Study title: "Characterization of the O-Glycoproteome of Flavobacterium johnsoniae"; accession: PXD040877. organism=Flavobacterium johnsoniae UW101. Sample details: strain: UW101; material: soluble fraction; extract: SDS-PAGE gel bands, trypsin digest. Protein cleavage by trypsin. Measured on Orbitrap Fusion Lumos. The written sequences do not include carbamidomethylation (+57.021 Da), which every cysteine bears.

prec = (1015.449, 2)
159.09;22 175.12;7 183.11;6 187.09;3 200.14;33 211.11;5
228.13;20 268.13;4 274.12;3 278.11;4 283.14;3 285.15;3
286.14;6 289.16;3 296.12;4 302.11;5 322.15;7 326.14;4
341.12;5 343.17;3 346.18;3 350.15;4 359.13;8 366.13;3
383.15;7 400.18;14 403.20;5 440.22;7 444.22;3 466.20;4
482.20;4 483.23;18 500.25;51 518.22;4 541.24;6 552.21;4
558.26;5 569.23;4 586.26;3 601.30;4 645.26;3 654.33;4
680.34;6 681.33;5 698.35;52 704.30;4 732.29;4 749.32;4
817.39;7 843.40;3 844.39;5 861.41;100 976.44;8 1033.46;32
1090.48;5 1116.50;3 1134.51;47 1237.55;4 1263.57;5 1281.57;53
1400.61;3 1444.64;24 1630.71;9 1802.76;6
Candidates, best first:
  NLGDWYFTGDYPTPGGNR (99%)
Modified residues: none
Elemental formula: C92H124N24O29
Share of listed intensity explained: 87%
Protein's organism: Flavobacterium johnsoniae
Neutral mass: 2028.883 Da
Explained peaks:
immonium W	159.09
y1	175.12
a2	200.14
b2-NH3	211.11
b2	228.13
b3-NH3	268.13
internal DW-CO	274.12
b3	285.15
internal LGD	286.14
y2	289.16
internal DW	302.11
internal WY-CO	322.15
internal PGGN	326.14
y3	346.18
internal WY	350.15
internal GDW	359.13
b4-NH3	383.15
b4	400.18
y4	403.20
y5-NH3	483.23
y5	500.25
a5	558.26
b5-NH3	569.23
b5	586.26
y6	601.30
y7-H2O	680.34
y7-NH3	681.33
y7	698.35
b6-NH3	732.29
b6	749.32
y8-H2O	843.40
y8-NH3	844.39
y8	861.41
y9	976.44
y10	1033.46
y11-H2O	1116.50
y11	1134.51
y12-H2O	1263.57
y12	1281.57
y13	1444.64
y14	1630.71
y16	1802.76